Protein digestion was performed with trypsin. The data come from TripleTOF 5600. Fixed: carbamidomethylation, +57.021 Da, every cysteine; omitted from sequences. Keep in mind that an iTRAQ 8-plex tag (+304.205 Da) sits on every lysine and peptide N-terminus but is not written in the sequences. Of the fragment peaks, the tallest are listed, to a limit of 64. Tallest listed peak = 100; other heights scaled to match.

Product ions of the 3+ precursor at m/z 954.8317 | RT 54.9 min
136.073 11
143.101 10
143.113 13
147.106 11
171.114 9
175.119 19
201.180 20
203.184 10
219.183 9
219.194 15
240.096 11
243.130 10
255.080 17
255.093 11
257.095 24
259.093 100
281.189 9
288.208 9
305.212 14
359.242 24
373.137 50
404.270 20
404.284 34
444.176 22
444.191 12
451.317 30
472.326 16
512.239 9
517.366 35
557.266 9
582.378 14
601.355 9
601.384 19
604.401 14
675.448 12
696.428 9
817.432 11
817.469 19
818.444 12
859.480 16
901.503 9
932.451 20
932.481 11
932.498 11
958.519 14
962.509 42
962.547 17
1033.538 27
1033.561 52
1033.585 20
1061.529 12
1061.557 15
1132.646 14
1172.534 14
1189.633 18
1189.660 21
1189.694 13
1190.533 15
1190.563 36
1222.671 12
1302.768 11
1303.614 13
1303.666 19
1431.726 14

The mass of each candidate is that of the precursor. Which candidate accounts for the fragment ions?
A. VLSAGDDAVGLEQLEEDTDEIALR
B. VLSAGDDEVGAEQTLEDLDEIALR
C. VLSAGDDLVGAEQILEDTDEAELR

Candidate A. Matched b and y ions per candidate: 16 for A, 9 for B and 8 for C.

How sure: very high
Peak labels: 175.119 [y1], 288.208 [y2], 305.212 [whole tag], 359.242 [y3], 404.284 [b1], 472.326 [y4], 517.366 [b2], 601.355 [y5], 604.401 [b3], 817.432 [y7], 932.481 [y8], 962.509 [b7], 1033.538 [b8], 1061.529 [y9], 1172.534 [y10-H2O], 1189.633 [b10], 1190.563 [y10], 1303.614 [y11], 1431.726 [precursor++]